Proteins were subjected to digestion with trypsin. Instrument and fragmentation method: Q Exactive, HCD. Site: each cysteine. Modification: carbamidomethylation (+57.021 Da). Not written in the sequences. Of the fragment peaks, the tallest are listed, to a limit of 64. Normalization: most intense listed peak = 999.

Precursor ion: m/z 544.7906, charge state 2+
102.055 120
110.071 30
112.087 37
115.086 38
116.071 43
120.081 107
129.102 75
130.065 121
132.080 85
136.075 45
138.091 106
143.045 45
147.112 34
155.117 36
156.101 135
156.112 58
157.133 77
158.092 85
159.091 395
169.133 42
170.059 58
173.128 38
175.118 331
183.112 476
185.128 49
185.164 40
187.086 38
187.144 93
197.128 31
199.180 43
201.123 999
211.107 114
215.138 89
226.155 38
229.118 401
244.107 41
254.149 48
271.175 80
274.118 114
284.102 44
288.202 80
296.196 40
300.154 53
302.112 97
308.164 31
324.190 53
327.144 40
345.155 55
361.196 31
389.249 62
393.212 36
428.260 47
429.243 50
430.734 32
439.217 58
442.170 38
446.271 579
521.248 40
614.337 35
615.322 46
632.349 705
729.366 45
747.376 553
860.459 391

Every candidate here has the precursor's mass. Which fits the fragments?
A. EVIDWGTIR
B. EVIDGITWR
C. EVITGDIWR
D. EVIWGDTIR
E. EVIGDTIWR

A - EVIDWGTIR.

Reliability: 0.99
Fragment ions: 102.055 is a1 | 112.087 is R-NH3 immonium | 158.092 is y1-NH3 | 159.091 is W immonium | 175.118 is y1 | 187.144 is int. TI-CO | 197.128 is int. TI-H2O | 201.123 is a2 | 211.107 is b2-H2O | 215.138 is int. TI | 229.118 is b2 | 244.107 is int. WG | 271.175 is y2-NH3 | 274.118 is int. DW-CO | 288.202 is y2 | 302.112 is int. DW | 308.164 is y5-NH3^2 | 324.190 is b3-H2O | 327.144 is int. WGT-H2O | 345.155 is int. WGT | 389.249 is y3 | 428.260 is y4-H2O | 429.243 is y4-NH3 | 430.734 is y7^2 | 439.217 is b4-H2O | 446.271 is y4 | 614.337 is y5-H2O | 615.322 is y5-NH3 | 632.349 is y5 | 729.366 is y6-H2O | 747.376 is y6 | 860.459 is y7